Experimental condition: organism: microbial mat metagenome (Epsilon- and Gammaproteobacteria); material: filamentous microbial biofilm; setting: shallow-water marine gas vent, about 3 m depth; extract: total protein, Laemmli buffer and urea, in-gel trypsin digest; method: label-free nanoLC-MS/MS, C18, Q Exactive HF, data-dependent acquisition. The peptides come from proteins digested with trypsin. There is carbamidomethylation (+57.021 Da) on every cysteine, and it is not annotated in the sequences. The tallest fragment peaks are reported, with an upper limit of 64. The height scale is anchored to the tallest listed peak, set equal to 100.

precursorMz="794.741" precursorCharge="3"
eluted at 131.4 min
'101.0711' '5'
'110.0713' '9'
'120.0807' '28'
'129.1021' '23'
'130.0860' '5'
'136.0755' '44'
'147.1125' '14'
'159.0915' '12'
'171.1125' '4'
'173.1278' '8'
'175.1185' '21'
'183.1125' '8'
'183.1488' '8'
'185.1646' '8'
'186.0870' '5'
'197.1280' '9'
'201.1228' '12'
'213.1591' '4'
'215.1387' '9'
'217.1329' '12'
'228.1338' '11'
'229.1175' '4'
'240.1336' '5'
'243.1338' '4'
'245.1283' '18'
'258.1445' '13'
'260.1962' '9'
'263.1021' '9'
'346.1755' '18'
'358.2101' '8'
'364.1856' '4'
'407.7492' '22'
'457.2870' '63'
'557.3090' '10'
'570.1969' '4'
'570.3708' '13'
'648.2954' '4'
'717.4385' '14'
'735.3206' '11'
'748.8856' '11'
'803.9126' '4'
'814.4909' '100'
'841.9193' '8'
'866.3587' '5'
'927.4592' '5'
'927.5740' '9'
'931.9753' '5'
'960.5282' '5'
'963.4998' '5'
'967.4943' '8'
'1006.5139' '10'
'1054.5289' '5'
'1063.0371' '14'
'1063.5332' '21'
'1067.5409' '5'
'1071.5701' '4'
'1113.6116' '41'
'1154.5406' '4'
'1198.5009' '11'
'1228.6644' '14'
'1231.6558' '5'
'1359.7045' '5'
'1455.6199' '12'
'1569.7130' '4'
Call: SGINSLQWHMGEDIPFIPGKR - 99%
Mods: none
Molecular formula: C107H164N30O30S
Calculated monoisotopic mass: 2381.1950 Da
Share of listed intensity explained: 61%
Backbone bonds with an ion: 11 of 20
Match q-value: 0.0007
Residues whose order the peaks leave open: S1-I3, N4-Q7, G11-D13, P18-K20
Fragment annotation: imm Q at 101.0711, imm H at 110.0713, imm F at 120.0807, imm W at 159.0915, int(GI) at 171.1125, int(SL-CO) at 173.1278, y1 at 175.1185, int(SL-H2O) at 183.1125, int(SL) at 201.1228, int(PF-CO) at 217.1329, int(IN) at 228.1338, int(DI) at 229.1175, b3-H2O at 240.1336, int(PF) at 245.1283, b3 at 258.1445, int(IPF) at 358.2101, y7++ at 407.7492, y4 at 457.2870, y5 at 570.3708, y6 at 717.4385, y13++ at 748.8856, y7 at 814.4909, y14++ at 841.9193, y8 at 927.5740, y18-NH3++ at 1054.5289, y18++ at 1063.0371, y18++ iso1 at 1063.5332, b10 at 1154.5406, y11 at 1228.6644, y12 at 1359.7045, b13 at 1455.6199